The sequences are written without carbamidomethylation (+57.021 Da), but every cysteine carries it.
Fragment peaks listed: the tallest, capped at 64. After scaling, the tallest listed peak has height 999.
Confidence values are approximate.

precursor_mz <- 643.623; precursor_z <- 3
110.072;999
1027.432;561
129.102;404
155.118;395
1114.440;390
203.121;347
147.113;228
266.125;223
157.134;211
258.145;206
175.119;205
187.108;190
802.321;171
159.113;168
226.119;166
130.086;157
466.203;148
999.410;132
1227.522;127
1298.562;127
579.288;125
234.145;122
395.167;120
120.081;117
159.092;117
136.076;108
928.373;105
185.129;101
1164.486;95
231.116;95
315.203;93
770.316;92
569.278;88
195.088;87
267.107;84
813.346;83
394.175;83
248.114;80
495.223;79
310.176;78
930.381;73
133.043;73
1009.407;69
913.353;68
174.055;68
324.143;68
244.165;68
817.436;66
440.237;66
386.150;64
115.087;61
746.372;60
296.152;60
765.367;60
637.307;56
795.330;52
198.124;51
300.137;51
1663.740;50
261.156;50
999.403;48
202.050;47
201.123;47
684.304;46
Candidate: AGHEAIWHPQCFTCSK
Confidence: 99%
Mods: only the fixed ones
Formula: C84H121N25O24S2
Monoisotopic mass: 1927.8458 Da
Backbone bonds with an ion: 12 of 15
Residues whose order the peaks leave open: A1-H3, C11-F12
Annotation: y1 +K at 147.11; y2 +S at 234.15; y3 +C at 394.18; y4 +T at 495.22; y4++ at 248.11; y6 +CF at 802.32; y7 +Q at 930.38; y8 +P at 1027.43; y9 +H at 1164.49; y13 at 1663.74; b3 +AGH at 266.13; b4 +E at 395.17; b5 +A at 466.20; b6 +I at 579.29; b7 +W at 765.37; y1-H2O at 129.10; y1-NH3 at 130.09; y7-NH3 at 913.35; int(AI-CO) at 157.13; int(AI) at 185.13; int(GH) at 195.09; int(PQ-CO) at 198.12; int(PQ) at 226.12; int(HE) at 267.11; int(WH-CO) at 296.15; int(WH) at 324.14; int(PQC) at 386.15; immonium H at 110.07; immonium F at 120.08; immonium C(cam) at 133.04; immonium W at 159.09

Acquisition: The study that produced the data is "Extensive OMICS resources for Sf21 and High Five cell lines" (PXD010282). The study's record names Spodoptera frugiperda and Trichoplusia ni. Sample details: strain: Sf21; material: cells; extract: tryptic peptides, high pH reversed-phase prefractionated; method: MaxQuant Andromeda peak list, HCD FTMS. Cleaved with trypsin. Charge deconvolution was applied to those fragments whose charge was readable.